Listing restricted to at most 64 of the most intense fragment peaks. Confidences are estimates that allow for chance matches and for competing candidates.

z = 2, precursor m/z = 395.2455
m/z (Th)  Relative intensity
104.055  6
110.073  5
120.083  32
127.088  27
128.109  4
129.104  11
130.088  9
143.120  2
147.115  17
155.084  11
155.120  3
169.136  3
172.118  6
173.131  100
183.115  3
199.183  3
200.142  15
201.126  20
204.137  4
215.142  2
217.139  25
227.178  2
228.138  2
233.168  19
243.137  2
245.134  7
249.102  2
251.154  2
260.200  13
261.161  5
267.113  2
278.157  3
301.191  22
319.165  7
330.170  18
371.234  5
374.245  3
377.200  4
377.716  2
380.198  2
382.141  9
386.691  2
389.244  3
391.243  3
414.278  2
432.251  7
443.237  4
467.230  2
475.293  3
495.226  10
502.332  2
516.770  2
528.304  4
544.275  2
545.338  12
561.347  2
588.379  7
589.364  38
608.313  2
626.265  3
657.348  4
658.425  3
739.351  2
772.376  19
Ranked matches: {"SISLEIK": "firm, 99%"}
Mods: none
Formula: C35H64N8O12
Calculated monoisotopic mass: 788.4644 Da
Mass error: +15.3 ppm
Order taken from the database: S1-I2
Ions assigned:
147.115 → y(1)
260.200 → y(2)
389.244 → y(3)
502.332 → y(4)
589.364 → y(5)
201.126 → b(2)
129.104 → y(1)-H2O
130.088 → y(1)-NH3
371.234 → y(3)-H2O
183.115 → b(2)-H2O
173.131 → a(2)
330.170 → int. SLE
Further peaks fit a co-eluting peptide: GPFIDEHLMK (3+), giving b(2) 155.084, y(2) 278.157, y(3) 391.243, y(4) 528.304, y(5) 657.348, y(6) 772.376

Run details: Experimental condition: material: bacterial cells; medium: meat simulation medium; time: exponential growth phase. The enzyme used for digestion was trypsin. The spectra come from Q Exactive HF-X, and fragmentation was by HCD.